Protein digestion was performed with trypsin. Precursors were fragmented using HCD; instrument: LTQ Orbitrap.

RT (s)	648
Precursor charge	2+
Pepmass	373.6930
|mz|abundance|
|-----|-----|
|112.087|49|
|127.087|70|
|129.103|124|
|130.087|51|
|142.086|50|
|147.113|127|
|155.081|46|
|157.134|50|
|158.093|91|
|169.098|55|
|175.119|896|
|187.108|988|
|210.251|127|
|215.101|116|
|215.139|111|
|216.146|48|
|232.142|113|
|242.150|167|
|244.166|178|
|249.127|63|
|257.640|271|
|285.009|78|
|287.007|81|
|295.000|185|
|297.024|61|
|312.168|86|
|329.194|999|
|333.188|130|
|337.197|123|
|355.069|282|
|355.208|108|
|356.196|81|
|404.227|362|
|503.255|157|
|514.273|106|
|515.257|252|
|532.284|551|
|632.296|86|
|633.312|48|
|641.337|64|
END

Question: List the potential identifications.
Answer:
1. DVQATGR [99%]

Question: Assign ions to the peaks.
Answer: {"imm(R-NH3)": 112.087, "y1-NH3": 158.093, "y1": 175.119, "a2": 187.108, "b2": 215.101, "y2": 232.142, "y5-H2O 2+": 257.640, "y3": 333.188, "y4": 404.227, "y5-H2O": 514.273, "y5-NH3": 515.257, "y5": 532.284}

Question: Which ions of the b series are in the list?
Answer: b2.

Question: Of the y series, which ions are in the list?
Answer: y1, y2, y3, y4 and y5.